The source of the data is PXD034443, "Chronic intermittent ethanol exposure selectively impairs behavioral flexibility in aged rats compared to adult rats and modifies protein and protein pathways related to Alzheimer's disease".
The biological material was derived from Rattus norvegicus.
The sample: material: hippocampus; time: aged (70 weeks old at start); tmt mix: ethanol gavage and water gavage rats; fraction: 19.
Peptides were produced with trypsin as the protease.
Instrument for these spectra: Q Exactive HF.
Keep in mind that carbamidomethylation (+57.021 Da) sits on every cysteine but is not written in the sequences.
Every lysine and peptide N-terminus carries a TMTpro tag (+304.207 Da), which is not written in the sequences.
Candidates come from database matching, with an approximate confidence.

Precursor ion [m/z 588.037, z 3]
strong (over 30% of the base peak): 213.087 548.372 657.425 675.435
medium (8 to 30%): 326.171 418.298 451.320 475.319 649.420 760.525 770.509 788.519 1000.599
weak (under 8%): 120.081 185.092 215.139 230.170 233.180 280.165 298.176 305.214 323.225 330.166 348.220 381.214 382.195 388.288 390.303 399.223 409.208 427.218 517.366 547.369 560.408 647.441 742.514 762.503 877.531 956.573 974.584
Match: LGLSIPDLTPK (prob. 99%)
Molecular formula: C69[13C]14H142N14[15N]4O22
Intensity explained: 93%
Bonds covered: 9 of 10
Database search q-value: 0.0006
Source protein: RGD1563224 protein (Tmem65, A1L1L9)
Location: 205-215
Order not fixed by the main ion series: L3-S4
Annotated peaks: 185.092 int. PD-CO; 213.087 int. PD; 215.139 int. LT; 280.165 int. SIP-H2O; 298.176 int. SIP; 305.214 cleaved tag; 326.171 int. IPD; 330.166 int. DLT; 390.303 a1; 418.298 b1; 427.218 int. PDLT; 451.320 y1; 475.319 b2; 548.372 y2; 560.408 a3; 647.441 a4; 649.420 y3; 657.425 b4-H2O; 675.435 b4; 760.525 a5; 762.503 y4; 770.509 b5-H2O; 788.519 b5; 877.531 y5; 956.573 y6-H2O; 974.584 y6; 1000.599 b7